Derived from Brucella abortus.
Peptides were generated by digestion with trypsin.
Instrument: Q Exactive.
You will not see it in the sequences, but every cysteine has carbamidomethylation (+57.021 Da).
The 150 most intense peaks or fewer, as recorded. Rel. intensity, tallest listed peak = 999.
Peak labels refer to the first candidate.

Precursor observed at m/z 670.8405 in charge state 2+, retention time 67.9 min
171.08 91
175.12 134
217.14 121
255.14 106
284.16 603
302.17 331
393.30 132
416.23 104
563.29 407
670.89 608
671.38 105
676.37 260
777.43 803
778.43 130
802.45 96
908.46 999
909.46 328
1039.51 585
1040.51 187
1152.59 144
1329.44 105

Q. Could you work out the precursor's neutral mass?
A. 1339.666 Da, which is the difference m/z − 1.00728 multiplied by 2.

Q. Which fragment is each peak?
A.
175.12,y1 +R
416.23,y4 +GSP
563.29,y5 +F
676.37,y6 +I
777.43,y7 +T
908.46,y8 +M
1039.51,y9 +M
1152.59,y10 +L
302.17,b3 +STL
255.14,y2-17
171.08,b2-18
284.16,b3-18
778.43,y7+i
909.46,y8+i
1040.51,y9+i

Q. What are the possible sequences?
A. STLMMTIFGSPR 99%

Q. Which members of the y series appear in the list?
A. y1, y4, y5, y6, y7, y8, y9 and y10.